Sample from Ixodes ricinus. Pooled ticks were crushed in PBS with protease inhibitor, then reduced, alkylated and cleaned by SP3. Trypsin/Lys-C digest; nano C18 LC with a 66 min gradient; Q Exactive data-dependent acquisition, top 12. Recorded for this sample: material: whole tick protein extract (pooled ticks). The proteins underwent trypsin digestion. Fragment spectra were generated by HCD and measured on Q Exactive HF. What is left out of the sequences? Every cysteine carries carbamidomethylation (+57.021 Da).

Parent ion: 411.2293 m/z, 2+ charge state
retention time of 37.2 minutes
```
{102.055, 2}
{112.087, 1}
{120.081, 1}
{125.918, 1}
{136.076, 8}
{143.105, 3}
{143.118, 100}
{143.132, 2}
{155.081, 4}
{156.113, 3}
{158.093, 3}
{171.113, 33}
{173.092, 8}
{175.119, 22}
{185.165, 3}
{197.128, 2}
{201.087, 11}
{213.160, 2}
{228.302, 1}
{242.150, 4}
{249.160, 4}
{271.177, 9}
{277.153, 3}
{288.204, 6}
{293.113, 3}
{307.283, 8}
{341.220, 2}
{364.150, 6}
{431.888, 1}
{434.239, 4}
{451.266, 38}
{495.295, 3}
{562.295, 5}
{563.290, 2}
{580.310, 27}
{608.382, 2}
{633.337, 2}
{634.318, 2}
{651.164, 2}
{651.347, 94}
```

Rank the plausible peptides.
GLAEYIR (very high)

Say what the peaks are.
175.119 is y1, 288.204 is y2, 451.266 is y3, 580.310 is y4, 651.347 is y5, 171.113 is b2, 242.150 is b3, 158.093 is y1-NH3, 271.177 is y2-NH3, 434.239 is y3-NH3, 562.295 is y4-H2O, 633.337 is y5-H2O, 634.318 is y5-NH3, 143.118 is a2, 173.092 is internal AE-CO, 201.087 is internal AE, 249.160 is internal YI-CO, 277.153 is internal YI, 293.113 is internal EY, 364.150 is internal AEY, 102.055 is imm E, 112.087 is imm R-NH3, 136.076 is imm Y

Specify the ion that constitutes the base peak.
Identity of m/z 143.118: a2 - the first 2 residues (GL), charge 1+, minus CO.

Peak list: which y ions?
y1, y2, y3, y4 and y5.

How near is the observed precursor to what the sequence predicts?
Theoretical m/z = 411.2294, thus error = -0.3 ppm.